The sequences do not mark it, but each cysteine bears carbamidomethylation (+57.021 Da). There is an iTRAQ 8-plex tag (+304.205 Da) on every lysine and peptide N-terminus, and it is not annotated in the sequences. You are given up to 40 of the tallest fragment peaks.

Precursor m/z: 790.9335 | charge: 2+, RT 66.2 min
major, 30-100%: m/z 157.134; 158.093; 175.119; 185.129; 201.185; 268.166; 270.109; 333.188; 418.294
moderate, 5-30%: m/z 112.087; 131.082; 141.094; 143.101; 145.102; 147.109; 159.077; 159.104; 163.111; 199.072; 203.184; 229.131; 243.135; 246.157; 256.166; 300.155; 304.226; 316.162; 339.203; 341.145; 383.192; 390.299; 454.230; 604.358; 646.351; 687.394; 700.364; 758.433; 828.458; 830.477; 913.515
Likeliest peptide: LADM(ox)ALALESAR
Estimated probability: 99%
PTMs: oxidation on M4
Molecular formula: C60[13C]7H117N18[15N]O22S
Bond coverage: 7 of 11
Protein match: Short-chain specific acyl-CoA dehydrogenase, mitochondrial (Acads, P15651)
Position in protein: 314-325
Order not shown by the fragments: A2-D3, A5-L6, A7-E9
Ion assignments:
| m/z | ion |
|---|---|
| 112.09 | immonium R-NH3 |
| 158.09 | y1-NH3 |
| 175.12 | y1 |
| 229.13 | y2-NH3 |
| 246.16 | y2 |
| 256.17 | int(ALA) |
| 316.16 | y3-NH3 |
| 333.19 | y3 |
| 390.30 | a1 |
| 418.29 | b1 |
| 604.36 | b3 |
| 646.35 | y6 |
| 687.39 | b4-CH4SO |
| 758.43 | b5-CH4SO |
| 830.48 | y8 |
| 913.52 | y9-CH4SO |

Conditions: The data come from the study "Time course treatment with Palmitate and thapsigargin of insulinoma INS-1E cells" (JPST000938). The sample was taken from Rattus rattus. Recorded for this sample: material: INS-1E insulinoma cells; strain: INS-1E. The enzyme used for digestion was trypsin. Fragmentation was carried out by HCD, with LTQ Orbitrap Velos as the instrument.